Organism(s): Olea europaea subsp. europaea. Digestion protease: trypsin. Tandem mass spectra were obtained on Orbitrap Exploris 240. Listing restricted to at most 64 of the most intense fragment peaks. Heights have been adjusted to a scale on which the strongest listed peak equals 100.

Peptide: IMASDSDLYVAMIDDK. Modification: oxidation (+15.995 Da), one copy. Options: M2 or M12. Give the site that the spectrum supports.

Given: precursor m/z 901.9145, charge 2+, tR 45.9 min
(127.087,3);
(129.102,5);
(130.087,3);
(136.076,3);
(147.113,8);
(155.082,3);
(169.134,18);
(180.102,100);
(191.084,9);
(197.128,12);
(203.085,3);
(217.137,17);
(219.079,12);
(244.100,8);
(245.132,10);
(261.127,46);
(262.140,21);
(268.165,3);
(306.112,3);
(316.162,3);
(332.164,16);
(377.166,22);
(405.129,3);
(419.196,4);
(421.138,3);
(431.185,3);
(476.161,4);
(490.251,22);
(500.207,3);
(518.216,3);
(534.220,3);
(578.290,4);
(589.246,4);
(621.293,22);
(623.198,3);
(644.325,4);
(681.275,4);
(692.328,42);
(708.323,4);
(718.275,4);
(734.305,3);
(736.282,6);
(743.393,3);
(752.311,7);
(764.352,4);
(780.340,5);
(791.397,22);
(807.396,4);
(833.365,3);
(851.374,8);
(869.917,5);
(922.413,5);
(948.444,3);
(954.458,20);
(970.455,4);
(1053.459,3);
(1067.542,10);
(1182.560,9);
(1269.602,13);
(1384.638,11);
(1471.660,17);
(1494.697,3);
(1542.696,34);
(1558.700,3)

On the basis of b_2 at 261.127, y_6 at 692.328 and y_14 at 1542.696, the site that fits is M2, not M12. So it is M2: IM[Oxidation]ASDSDLYVAMIDDK.

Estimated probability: 99%
Interpreted peaks:
129.102  y_1-H2O
130.087  y_1-NH3
136.076  immonium Y
147.113  y_1
191.084  internal M[Oxidation]A-CO
197.128  b_2-CH4SO
203.085  internal AM
217.137  internal MI-CO
219.079  internal M[Oxidation]A
245.132  internal MI
261.127  b_2
262.140  y_2
268.165  b_3-CH4SO
306.112  internal M[Oxidation]AS
332.164  b_3
377.166  y_3
419.196  b_4
421.138  internal M[Oxidation]ASD
490.251  y_4
534.220  b_5
621.293  y_5
692.328  y_6
718.275  b_7-H2O
736.282  b_7
791.397  y_7
869.917  p-CH4SO^2
954.458  y_8
1067.542  y_9
1182.560  y_10
1269.602  y_11
1384.638  y_12
1471.660  y_13
1542.696  y_14